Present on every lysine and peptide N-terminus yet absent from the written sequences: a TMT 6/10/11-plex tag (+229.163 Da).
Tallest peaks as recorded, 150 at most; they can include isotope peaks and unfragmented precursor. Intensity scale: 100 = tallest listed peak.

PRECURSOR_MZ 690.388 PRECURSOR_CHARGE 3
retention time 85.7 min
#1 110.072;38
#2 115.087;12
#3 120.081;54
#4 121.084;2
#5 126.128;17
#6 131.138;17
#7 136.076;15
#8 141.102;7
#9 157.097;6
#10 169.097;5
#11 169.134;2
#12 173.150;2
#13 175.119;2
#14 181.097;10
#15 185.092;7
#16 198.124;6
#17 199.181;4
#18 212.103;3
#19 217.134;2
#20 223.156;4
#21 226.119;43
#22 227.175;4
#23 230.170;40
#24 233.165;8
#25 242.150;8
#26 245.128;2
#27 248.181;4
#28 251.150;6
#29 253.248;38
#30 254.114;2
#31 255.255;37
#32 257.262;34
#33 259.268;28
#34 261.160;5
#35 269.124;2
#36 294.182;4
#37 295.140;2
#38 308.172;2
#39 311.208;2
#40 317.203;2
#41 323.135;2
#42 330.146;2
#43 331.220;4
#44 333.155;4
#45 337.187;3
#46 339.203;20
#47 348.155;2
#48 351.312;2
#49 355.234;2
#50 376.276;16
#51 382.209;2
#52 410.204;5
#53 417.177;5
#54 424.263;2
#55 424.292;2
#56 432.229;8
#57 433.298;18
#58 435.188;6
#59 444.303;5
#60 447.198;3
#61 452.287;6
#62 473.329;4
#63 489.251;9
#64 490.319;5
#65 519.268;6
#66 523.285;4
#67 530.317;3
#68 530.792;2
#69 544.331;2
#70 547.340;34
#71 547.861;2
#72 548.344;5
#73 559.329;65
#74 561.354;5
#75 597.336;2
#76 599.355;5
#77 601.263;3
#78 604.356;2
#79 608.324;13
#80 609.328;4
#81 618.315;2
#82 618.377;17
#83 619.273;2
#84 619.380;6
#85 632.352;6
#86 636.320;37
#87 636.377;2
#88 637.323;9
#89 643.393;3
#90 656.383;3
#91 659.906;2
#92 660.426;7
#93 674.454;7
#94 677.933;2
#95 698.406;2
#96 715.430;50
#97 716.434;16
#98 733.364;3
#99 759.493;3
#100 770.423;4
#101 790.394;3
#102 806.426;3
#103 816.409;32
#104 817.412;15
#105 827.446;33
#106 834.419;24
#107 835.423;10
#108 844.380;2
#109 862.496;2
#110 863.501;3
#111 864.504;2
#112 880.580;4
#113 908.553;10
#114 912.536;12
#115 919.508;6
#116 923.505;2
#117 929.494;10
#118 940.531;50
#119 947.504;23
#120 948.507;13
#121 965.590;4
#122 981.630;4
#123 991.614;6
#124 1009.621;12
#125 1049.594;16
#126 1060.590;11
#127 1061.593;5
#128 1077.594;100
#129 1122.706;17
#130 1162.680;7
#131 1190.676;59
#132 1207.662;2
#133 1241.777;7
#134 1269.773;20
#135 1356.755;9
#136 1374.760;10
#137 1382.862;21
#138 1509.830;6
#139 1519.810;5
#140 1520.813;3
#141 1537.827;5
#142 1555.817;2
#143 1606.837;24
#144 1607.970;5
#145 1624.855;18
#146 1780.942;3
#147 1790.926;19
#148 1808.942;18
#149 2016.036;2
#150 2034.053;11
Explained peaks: 376.276: y1, 490.319: y2, 547.340: y3, 618.377: y4, 715.430: y5, 862.496: y6, 317.203: b1, 432.229: b2, 489.251: b3, 636.320: b4, 834.419: b6, 947.504: b7, 1060.590: b8, 1207.662: b9, 530.317: y3-NH3, 698.406: y5-NH3, 618.315: b4-H2O, 816.409: b6-H2O, 929.494: b7-H2O, 608.324: a4, 806.426: a6, 919.508: a7, 226.119: int(PAG), 417.177: int(DGFP), 120.081: imm. F, 230.170: whole tag, 126.128: reporter ion, 131.138: reporter ion, 121.084: imm. F iso1, 548.344: y3 iso1, 609.328: a4 iso1, 619.380: y4 iso1, 637.323: b4 iso1, 716.434: y5 iso1, 817.412: b6-H2O iso1, 835.423: b6 iso1, 948.507: b7 iso1, 1061.593: b8 iso1
Candidates:
  SDGFPTLLFFPAGNK, probability 0.99
Chemical formula: C93[13C]8H151N19[15N]2O25
Calculated mass: 2068.1399 Da
Explained intensity: 35%
Backbone bonds with an ion: 13 of 14
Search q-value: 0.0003
Species: Pisum sativum
Order not fixed by the main ion series: P5-T6

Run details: Species: Lathyrus oleraceus subsp. oleraceus. Experimental condition: material: seed protein isolate. Digestion of the proteins employed trypsin. Which instrument? Q Exactive.